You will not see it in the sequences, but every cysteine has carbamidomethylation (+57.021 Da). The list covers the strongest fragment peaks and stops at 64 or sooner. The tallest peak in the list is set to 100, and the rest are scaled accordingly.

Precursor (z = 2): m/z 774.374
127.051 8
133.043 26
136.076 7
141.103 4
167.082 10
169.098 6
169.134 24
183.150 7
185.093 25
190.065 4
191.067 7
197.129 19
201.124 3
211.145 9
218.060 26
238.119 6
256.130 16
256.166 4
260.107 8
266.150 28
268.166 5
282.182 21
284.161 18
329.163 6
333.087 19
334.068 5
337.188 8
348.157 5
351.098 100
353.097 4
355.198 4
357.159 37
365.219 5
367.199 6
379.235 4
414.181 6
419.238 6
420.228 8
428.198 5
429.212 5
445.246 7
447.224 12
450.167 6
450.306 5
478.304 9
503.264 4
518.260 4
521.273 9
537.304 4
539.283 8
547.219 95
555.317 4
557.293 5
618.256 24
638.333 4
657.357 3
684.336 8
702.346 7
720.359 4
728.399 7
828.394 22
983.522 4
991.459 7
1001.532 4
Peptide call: TTAPSVYPLAPVCGD
How sure: 99%
Elemental formula: C68H106N16O23S
Monoisotopic mass: 1546.7337 Da
Share of listed intensity explained: 83%
Cleavages seen: 7 of 14
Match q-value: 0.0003
Peptide ends: one end was not made by the enzyme
Order taken from the database: T1-V6, P8-L9, G14-D15
Peak labels: 191.067 (y2), 351.098 (y3), 450.167 (y4), 547.219 (y5), 618.256 (y6), 828.394 (y8), 991.459 (y9), 557.293 (b6), 720.359 (b7), 1001.532 (b10), 333.087 (y3-H2O), 185.093 (b2-H2O), 256.130 (b3-H2O), 539.283 (b6-H2O), 702.346 (b7-H2O), 983.522 (b10-H2O), 141.103 (int(AP-CO)), 169.098 (int(AP)), 169.134 (int(PV-CO)), 183.150 (int(PL-CO)), 190.065 (int(CG-CO)), 197.129 (int(PV)), 211.145 (int(PL)), 218.060 (int(CG)), 260.107 (int(VC)), 266.150 (int(PSV-H2O)), 268.166 (int(APV)), 282.182 (int(PLA)), 284.161 (int(PSV)), 355.198 (int(APSV)), 357.159 (int(PVC)), 379.235 (int(PLAP)), 414.181 (int(PVCG)), 428.198 (int(APVC)), 445.246 (int(YPLA)), 447.224 (int(PSVY)), 478.304 (int(PLAPV)), 638.333 (int(PLAPVC)), 657.357 (int(PSVYPL)), 133.043 (imm. C(cam)), 136.076 (imm. Y)

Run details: Cleaved with trypsin. Acquisition details: instrument Q Exactive HF, fragmentation HCD.